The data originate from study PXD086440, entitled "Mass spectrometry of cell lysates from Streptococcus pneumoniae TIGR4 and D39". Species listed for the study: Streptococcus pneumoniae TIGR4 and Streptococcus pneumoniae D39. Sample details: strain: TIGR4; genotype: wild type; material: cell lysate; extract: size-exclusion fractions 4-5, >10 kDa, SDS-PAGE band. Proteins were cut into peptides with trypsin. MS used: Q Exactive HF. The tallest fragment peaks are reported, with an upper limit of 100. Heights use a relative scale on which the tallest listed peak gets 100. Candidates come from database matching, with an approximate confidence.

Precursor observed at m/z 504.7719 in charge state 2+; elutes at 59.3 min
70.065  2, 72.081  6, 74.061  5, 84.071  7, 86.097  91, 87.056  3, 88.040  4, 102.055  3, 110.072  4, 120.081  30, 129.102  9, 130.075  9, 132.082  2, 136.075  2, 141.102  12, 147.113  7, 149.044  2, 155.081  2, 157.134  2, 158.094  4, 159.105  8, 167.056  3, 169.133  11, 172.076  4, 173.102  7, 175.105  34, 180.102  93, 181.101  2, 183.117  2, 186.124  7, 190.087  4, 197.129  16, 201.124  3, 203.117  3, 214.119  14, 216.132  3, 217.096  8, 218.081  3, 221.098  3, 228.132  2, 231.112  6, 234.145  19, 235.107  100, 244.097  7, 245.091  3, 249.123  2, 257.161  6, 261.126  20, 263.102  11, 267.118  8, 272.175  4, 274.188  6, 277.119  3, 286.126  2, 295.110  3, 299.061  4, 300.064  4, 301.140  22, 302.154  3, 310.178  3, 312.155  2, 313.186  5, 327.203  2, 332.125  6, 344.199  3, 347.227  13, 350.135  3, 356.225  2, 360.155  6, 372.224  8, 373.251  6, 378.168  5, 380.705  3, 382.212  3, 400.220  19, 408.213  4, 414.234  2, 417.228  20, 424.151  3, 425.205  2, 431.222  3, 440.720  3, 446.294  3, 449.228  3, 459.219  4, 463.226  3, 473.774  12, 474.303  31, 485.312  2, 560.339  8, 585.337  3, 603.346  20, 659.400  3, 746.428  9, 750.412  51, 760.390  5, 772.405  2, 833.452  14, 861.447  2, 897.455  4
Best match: DFSVNVISK, probability 0.99
Modifications: none; Monoisotopic mass: 1007.5288 Da; Mass error: +0.5 ppm; Matched intensity: 37%; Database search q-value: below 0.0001; Organism: Streptococcus pneumoniae; Order not fixed by the main ion series: D1-F2
Ions assigned:
| m/z | ion |
|---|---|
| 147.113 | y1 +K |
| 234.145 | y2 +S |
| 347.227 | y3 +I |
| 446.294 | y4 +V |
| 560.339 | y5 +N |
| 659.400 | y6 +V |
| 746.428 | y7 +S |
| 263.102 | b2 +DF |
| 350.135 | b3 +S |
| 129.102 | y1-18 |
| 216.132 | y2-18 |
| 245.091 | b2-18 |
| 332.125 | b3-18 |
| 88.040 | a1 |
| 235.107 | a2 |
| 313.186 | internal VNV |
| 327.203 | internal NVI |
| 400.220 | internal SVNV |
| 414.234 | internal NVIS |
| 72.081 | V immonium |
| 86.097 | L/I immonium |
| 87.056 | N immonium |
| 120.081 | F immonium |